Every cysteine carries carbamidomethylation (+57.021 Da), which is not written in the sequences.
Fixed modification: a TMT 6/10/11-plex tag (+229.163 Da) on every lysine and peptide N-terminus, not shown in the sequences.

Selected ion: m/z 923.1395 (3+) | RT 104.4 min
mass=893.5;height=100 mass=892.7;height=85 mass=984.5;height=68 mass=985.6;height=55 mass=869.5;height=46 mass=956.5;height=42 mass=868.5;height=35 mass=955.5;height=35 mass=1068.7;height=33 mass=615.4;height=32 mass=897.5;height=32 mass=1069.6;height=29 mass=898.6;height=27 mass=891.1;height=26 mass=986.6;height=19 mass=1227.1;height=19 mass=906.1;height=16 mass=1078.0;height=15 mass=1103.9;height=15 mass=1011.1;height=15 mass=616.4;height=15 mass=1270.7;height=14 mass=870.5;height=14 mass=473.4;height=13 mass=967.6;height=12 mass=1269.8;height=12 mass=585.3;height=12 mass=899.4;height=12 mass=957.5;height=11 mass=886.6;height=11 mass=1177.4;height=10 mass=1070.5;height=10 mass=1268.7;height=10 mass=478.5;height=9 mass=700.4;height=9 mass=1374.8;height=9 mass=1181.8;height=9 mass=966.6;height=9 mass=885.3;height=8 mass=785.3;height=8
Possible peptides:
1) SPGGSPGQSPPTGYSILSPAHFSGPR - 0.90
Elemental formula: C120[13C]4H188N33[15N]O38
Calculated monoisotopic mass: 2766.3928 Da
Precursor error: +1.4 ppm
Share of listed intensity explained: 55%
Bond coverage: 9 of 25
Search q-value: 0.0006
Species: Homo sapiens
Order taken from the database: S1-S5, P6-Q8, P10-Y14, P19-A20, H21-R26
What each peak is: 892.7: y17(2+), 984.5: b9, 985.6: b9 isotope, 869.5: a8, 956.5: a9, 868.5: y8, 955.5: y9, 1068.7: y10, 615.4: b5, 897.5: b8, 616.4: b5 isotope, 967.6: b9-NH3, 1268.7: y12, 700.4: y6, 1181.8: y11, 966.6: b9-H2O

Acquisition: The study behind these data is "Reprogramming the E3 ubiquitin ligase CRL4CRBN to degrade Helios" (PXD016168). The sample was obtained from Homo sapiens. Sample conditions: run type: fraction series; strain: Jurkat; material: cells; health: T-cell acute lymphoblastic leukemia cell line; time: 4 hours; tmt channels: vehicle (DMSO) x3, ALV1 1 µM, ALV2 1 µM; fraction: 10. Proteins were digested with trypsin. Data were collected with CID fragmentation on Orbitrap Fusion Lumos. Fragment m/z values are accurate only to about 0.5.